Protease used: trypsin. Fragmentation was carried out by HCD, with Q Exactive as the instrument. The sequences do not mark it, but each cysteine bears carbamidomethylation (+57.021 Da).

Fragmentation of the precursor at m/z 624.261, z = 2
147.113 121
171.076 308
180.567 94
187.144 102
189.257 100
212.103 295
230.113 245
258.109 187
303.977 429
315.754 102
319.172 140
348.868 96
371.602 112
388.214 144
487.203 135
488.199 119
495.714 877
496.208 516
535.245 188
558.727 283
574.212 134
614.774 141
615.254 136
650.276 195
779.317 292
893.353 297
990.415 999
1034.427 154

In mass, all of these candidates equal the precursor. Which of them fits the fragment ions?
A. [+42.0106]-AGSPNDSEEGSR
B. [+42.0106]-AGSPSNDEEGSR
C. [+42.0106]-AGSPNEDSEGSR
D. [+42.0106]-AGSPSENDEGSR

[+42.0106]-AGSPNEDSEGSR, option C.

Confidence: high, 99%
Peak assignments: 319.17 (y3 +GSR), 535.25 (y5 +SE), 650.28 (y6 +D), 779.32 (y7 +E), 893.35 (y8 +N), 990.42 (y9 +P), 495.71 (y9 2+), 171.08 (b2 +[+42.0106]-AG), 258.11 (b3 +S), 487.20 (y9-NH3 2+), 558.73 (y11-H2O 2+), 230.11 (a3), 615.25 (prec-H2O 2+), 212.10 (internal PN)